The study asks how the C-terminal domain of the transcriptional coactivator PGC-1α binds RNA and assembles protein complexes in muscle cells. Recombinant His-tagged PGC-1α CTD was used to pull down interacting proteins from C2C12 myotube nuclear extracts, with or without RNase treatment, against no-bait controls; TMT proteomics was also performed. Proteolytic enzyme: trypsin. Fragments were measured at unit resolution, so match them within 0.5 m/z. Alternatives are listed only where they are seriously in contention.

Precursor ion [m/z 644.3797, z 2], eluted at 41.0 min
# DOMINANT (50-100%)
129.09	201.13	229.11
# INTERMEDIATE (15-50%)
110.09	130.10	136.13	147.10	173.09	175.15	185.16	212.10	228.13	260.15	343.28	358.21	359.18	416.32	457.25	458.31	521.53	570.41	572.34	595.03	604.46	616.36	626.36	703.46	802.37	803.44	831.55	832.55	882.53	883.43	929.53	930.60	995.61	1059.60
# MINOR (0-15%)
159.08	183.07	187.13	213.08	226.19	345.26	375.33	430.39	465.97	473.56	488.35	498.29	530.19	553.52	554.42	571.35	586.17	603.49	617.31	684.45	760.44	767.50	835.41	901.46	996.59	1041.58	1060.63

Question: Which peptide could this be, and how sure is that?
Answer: VEEVKVSSAVLK
Certainty: 99%

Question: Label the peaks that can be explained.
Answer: 129.09: y1-H2O | 147.10: y1 | 201.13: a2 | 229.11: b2 | 260.15: y2 | 358.21: b3 | 416.32: y8++ | 430.39: y4 | 457.25: b4 | 465.97: y9++ | 595.03: y11++ | 604.46: y6 | 684.45: b6 | 703.46: y7 | 831.55: y8 | 832.55: y8 isotope | 901.46: a9 | 929.53: b9 | 930.60: y9 | 1059.60: y10 | 1060.63: y10 isotope

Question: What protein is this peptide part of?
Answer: NADH dehydrogenase [ubiquinone] 1 alpha subcomplex subunit 8 (Ndufa8, Q9DCJ5), residues 15 to 26.

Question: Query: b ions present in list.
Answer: b2, b3, b4, b6 and b9.

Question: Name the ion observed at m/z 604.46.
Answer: The signal at m/z 604.46 corresponds to y6, namely the last 6 residues (SSAVLK), charge 1+.

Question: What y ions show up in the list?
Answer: y1, y2, y4, y6, y7, y8, y9, y10 and y11.